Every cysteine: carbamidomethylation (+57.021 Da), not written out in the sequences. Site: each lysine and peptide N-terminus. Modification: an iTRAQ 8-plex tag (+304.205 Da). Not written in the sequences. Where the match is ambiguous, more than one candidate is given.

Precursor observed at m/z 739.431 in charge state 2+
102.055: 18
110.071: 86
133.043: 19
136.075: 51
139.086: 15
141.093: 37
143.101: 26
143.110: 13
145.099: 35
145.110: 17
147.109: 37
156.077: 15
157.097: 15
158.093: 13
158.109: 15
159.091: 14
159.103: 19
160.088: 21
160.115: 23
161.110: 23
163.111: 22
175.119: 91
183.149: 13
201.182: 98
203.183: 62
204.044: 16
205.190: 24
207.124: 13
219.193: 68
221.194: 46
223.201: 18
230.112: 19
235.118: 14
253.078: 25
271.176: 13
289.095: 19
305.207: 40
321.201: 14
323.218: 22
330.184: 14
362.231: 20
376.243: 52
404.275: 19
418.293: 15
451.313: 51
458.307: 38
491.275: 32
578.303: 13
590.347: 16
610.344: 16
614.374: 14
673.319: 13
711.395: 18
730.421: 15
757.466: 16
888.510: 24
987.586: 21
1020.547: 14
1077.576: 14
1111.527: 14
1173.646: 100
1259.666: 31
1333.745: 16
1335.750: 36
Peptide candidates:
1. GEVTTVEGIIR (very high, 99%)
Modified residues: only the fixed ones
Calculated mass: 1476.8455 Da
Matched intensity: 18%
Bonds covered: 6 of 10
From protein: Putative zinc finger protein ZPR1 isoform X1 (C7M84_023098, A0A3R7Q1R2)
Species: Penaeus vannamei
Stretches of unproven order: T4-E7
Peak labels: [(175.12, "y1"), (458.31, "y4"), (888.51, "y8"), (987.59, "y9"), (362.23, "b1"), (491.28, "b2"), (590.35, "b3"), (1020.55, "b7"), (1077.58, "b8"), (158.09, "y1-NH3"), (271.18, "y2-NH3"), (730.42, "parent-H2O++"), (102.06, "imm(E)")]

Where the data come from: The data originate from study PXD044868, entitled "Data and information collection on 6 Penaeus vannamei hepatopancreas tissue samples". This sample is of Penaeus vannamei origin. Experimental condition: material: hepatopancreas; treatment: white spot syndrome virus infection; time: 12 h post infection. Proteolytic enzyme: trypsin. The instrument was Q Exactive HF.